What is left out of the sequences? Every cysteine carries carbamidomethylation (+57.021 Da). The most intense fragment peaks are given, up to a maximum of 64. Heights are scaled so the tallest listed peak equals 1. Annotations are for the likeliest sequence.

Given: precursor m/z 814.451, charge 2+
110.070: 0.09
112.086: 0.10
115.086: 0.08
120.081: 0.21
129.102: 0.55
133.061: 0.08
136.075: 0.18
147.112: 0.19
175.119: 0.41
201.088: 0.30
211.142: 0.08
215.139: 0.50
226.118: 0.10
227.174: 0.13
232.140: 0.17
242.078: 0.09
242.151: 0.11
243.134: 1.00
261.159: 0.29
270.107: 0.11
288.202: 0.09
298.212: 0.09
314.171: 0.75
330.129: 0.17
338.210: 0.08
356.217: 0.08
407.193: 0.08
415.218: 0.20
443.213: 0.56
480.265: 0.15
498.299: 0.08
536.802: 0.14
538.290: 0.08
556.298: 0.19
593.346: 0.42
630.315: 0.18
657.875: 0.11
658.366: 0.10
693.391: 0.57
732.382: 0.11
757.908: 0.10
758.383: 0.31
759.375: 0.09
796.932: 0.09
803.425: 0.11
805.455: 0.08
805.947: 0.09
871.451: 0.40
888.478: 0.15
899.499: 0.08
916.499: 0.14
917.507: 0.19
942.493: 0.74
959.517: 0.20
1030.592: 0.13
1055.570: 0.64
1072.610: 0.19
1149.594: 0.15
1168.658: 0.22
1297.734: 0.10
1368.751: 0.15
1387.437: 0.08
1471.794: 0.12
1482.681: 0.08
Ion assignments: imm R-NH3 112.086; y1 175.119; internal-EA 201.088; a2 215.139; internal-IL 227.174; y2 232.140; internal-LQ 242.151; b2 243.134; internal-ILA 298.212; b3 314.171; internal-EAE 330.129; internal-EIL-H2O 338.210; internal-EIL 356.217; a4 415.218; b4 443.213; y8^2+ 480.265; y9^2+ 536.802; b5-H2O 538.290; b5 556.298; y10^2+ 593.346; y5-NH3 630.315; y11^2+ 657.875; y12^2+ 693.391; y13^2+ 757.908; y6-NH3 758.383; p-H2O^2+ 805.455; p-NH3^2+ 805.947; y7-NH3 871.451; y7 888.478; y8-NH3 942.493; y8 959.517; y9-NH3 1055.570; y9 1072.610; y10-NH3 1168.658; y12-NH3 1368.751
Suggested sequence: LEAEILALQMQRGR, probability 99%
Modifications: none
Formula: C69H122N22O21S
Calculated mass: 1626.8876 Da
Explained intensity: 72%
Cleavages seen: 9 of 13
Precursor neutral mass: 1626.887 Da
Order taken from the database: L8-R12

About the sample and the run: Sample conditions: run type: standard. Spectra were acquired by HCD fragmentation. Source: synthetic peptides.